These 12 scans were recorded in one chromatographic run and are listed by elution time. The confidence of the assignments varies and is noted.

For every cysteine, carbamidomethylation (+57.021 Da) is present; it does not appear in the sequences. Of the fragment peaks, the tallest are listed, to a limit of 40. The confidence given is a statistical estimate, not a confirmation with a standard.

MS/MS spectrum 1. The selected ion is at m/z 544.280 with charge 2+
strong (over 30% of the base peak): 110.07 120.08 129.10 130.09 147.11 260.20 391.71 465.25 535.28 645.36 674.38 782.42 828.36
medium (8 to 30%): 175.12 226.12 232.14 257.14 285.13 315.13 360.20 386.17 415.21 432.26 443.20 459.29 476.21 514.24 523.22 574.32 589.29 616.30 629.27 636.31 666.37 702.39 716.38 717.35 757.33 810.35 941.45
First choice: GTFHADQAIK
Match probability: 99%
Competing matches: n/a
Fragment ions:
110.07 → imm H
120.08 → imm F
129.10 → y1-H2O+
130.09 → y1-NH3+
147.11 → y1+
257.14 → FH-CO internal
260.20 → y2+
285.13 → FH internal
315.13 → ADQ internal
386.17 → ADQA internal
391.71 → y7++
415.21 → a4+
443.20 → b4+
459.29 → y4+
465.25 → y8++
514.24 → b5+
535.28 → parent-H2O++
574.32 → y5+
629.27 → b6+
645.36 → y6+
757.33 → b7+
782.42 → y7+
810.35 → b8-H2O+
828.36 → b8+
941.45 → b9+

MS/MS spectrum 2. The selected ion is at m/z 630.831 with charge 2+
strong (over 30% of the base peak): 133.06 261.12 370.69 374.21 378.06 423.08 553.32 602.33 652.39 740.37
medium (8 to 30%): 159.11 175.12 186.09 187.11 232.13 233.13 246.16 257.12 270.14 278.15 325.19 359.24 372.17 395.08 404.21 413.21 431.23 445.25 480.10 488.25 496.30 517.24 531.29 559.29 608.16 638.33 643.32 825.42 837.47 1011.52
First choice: QK(gg)NVASTVSVN
Match probability: 60%
Competing matches: n/a
Fragment ions:
133.06 → y1+
232.13 → y2+
413.21 → b7-H2O++
638.33 → b5-NH3+
825.42 → b7-H2O+
1011.52 → b9-H2O+

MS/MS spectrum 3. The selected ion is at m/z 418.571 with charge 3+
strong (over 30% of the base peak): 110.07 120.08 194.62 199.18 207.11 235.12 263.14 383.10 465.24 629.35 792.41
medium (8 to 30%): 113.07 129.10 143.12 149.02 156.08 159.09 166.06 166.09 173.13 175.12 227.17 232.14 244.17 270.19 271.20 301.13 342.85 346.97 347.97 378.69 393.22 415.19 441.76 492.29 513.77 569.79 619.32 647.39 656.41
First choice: LLPHYHVFAR isolated at M+1
Match probability: 99%
Competing matches: n/a
Fragment ions:
110.07 → imm H
120.08 → imm F
175.12 → y1+
199.18 → a2+
227.17 → b2+
342.85 → y8+++
393.22 → y3+
465.24 → y7++
492.29 → y4+
513.77 → y8++
629.35 → y5+
792.41 → y6+

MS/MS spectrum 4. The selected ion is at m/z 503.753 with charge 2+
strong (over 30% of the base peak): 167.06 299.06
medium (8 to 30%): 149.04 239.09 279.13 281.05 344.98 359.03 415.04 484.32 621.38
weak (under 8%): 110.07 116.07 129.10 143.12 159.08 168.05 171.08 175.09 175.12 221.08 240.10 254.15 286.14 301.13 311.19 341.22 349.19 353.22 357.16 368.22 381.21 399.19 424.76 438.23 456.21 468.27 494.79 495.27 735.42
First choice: no peptide assigned

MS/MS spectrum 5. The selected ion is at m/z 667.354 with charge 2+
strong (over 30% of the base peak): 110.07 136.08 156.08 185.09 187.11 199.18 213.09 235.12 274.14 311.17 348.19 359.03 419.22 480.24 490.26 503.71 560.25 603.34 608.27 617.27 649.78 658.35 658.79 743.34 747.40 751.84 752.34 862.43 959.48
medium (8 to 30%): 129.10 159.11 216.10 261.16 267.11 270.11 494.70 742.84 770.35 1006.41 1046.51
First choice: HPNVVIGYVAQH
Match probability: 25%
Competing matches: n/a
Fragment ions:
110.07 → imm H
136.08 → imm Y
156.08 → y1+
235.12 → b2+
267.11 → y2-NH3+
658.35 → parent-H2O++

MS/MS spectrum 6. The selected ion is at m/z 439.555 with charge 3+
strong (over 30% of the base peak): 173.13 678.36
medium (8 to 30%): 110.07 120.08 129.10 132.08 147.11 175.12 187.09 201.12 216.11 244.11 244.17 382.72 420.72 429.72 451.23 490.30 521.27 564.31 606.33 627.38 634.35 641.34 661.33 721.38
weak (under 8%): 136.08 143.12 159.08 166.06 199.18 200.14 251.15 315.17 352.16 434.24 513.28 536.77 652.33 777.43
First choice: GWDVHSLSTSAR isolated at M+1
Match probability: 90%
Competing matches: n/a
Fragment ions:
110.07 → imm H
175.12 → y1+
216.11 → a2+
244.11 → b2+
352.16 → DVH internal
420.72 → y8-H2O++
429.72 → y8++
434.24 → y4+
521.27 → y5+
536.77 → y10++
634.35 → y6+
721.38 → y7+

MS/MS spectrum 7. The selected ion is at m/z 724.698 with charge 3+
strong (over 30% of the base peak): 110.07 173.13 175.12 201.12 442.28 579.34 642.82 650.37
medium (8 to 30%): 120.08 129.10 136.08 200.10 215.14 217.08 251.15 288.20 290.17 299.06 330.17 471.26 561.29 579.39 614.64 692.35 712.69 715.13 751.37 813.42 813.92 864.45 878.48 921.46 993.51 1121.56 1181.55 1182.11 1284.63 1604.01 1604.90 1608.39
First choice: SLESEK(gg)VYGADDIAHPAVR isolated at M+1
Match probability: 99%
Competing matches: n/a
Fragment ions:
110.07 → imm H
136.08 → imm Y
173.13 → a2+
175.12 → y1+
201.12 → b2+
217.08 → ES internal
290.17 → y5++
330.17 → b3+
442.28 → y4+
471.26 → EK(gg)V internal
561.29 → y11++
579.34 → y5+
614.64 → y16+++
642.82 → y12++
650.37 → y6+
692.35 → y13++
813.42 → y14++
813.92 → y14++ isotope
878.48 → y8+
921.46 → y16++
993.51 → y9+
1121.56 → y11+
1284.63 → y12+

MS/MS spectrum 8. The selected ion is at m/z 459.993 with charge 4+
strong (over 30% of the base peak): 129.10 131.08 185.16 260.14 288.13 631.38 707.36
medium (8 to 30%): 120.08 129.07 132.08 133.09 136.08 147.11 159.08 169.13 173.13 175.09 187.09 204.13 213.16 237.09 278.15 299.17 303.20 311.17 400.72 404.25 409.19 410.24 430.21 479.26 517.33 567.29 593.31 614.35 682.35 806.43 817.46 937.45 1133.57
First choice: SAMATIKPVTGYHFAGGK isolated at M+1
Match probability: 90%
Competing matches: n/a
Fragment ions:
120.08 → imm F
129.10 → y1-H2O+
131.08 → y3++
136.08 → imm Y
147.11 → y1+
159.08 → b2+
204.13 → y2+
400.72 → b8++
479.26 → y5+
567.29 → y11++
937.45 → y9+
1133.57 → y11+

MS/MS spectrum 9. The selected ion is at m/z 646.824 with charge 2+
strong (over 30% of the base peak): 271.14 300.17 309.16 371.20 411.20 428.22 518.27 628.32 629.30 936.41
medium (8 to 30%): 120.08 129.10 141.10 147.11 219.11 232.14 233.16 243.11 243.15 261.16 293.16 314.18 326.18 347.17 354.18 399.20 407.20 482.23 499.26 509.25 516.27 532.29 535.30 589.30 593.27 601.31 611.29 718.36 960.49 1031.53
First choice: LK(gg)DIDWMEK isolated at M+1
Match probability: 80%
Competing matches: n/a
Fragment ions:
129.10 → y1-H2O+
147.11 → y1+
407.20 → y3+
411.20 → y6++
593.27 → y4+
936.41 → y7+

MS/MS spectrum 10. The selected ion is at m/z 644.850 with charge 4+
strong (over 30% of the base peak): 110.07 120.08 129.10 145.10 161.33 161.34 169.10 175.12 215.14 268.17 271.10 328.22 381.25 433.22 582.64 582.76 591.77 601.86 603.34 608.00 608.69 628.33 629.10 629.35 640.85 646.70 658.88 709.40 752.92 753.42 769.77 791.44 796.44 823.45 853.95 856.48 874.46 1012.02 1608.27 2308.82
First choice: TAPAVLSTQDSSTNPVHTVLRPQR isolated at M+1
Match probability: 90%
Competing matches: n/a
Fragment ions:
110.07 → imm H
145.10 → a2+
175.12 → y1+
268.17 → PAV internal
381.25 → PAVL internal
601.86 → y10++
658.88 → y11++
709.40 → y12++
752.92 → y13++
753.42 → y13++ isotope
796.44 → y14++
853.95 → y15++
1012.02 → y18++

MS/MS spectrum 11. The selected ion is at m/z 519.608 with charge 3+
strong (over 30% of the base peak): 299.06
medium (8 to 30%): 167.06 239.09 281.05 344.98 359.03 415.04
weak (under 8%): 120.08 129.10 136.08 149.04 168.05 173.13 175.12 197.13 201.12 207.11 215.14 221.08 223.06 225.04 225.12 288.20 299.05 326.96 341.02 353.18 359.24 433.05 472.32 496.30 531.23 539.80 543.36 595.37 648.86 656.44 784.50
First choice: TVYDPSGELVAIHR
Match probability: 80%
Competing matches: n/a
Fragment ions:
136.08 → imm Y
173.13 → a2+
175.12 → y1+
201.12 → b2+
496.30 → y4+
539.80 → y10++
595.37 → y5+

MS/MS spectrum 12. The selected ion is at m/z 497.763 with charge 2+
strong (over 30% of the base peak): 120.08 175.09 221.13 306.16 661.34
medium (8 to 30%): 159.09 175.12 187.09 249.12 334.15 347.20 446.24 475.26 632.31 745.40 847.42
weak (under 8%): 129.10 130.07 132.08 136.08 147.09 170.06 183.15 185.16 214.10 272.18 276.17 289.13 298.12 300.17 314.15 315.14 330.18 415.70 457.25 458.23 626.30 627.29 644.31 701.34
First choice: TFLWGVDR isolated at M+1
Match probability: 95%
Competing matches: n/a
Fragment ions:
120.08 → imm F
159.09 → imm W
175.12 → y1+
221.13 → a2+
249.12 → b2+
446.24 → y4+
632.31 → y5+
745.40 → y6+

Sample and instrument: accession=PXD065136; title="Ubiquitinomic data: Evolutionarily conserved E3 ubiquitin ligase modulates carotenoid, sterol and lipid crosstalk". organism=Phaffia rhodozyma. Experimental condition: strain: CBS 6938; genotype: wild type; material: cells; time: 12 h culture; extract: K-ε-GG ubiquitin remnant peptide enrichment. Digestion was done with trypsin. Spectra were recorded on Q Exactive HF-X using HCD fragmentation.